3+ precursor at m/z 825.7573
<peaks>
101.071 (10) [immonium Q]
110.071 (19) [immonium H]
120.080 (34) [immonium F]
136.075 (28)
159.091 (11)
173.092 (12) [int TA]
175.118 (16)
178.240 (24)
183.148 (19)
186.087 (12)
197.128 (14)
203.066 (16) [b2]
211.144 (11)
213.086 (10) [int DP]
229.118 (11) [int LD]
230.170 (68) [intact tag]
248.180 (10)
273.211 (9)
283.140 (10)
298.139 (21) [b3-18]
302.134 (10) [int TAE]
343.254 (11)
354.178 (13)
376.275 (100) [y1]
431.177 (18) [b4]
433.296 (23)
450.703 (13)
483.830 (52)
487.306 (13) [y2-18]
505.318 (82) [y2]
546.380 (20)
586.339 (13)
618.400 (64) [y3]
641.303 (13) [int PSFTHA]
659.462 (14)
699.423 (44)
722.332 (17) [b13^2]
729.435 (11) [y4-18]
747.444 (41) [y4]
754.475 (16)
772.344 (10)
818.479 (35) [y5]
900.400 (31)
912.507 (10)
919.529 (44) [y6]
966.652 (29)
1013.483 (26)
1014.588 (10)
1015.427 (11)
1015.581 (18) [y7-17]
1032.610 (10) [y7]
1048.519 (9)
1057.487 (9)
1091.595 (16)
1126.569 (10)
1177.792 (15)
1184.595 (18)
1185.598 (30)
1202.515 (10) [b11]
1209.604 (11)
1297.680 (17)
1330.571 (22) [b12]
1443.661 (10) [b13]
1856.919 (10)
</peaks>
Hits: {"DSLDPSFTHAMQLLTAEIEK(+229.16)": "almost certain, 99%"}
Molecular formula: C106[13C]4H176N25[15N]O36S | Mass error: -2.6 ppm | Explained intensity: 52% | Protein's organism: Felis catus | Measured neutral mass: 2474.250 Da | Order not shown by the fragments: D1-S2, L3-D4, P5-M11

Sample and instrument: This sample is of Felis catus origin. Tissue bead-beaten in RIPA, spiked with beta-lactoglobulin, reduced, alkylated, acetone precipitated, trypsin/Lys-C digested, TMT 6-plex labelled, pooled, RP and SCX cleaned; nanoLC-MS/MS on Orbitrap Fusion Lumos, three injections per TMT set. The sample: material: kidney cortex. Protein cleavage by trypsin. The measurements were made on Orbitrap Fusion Lumos.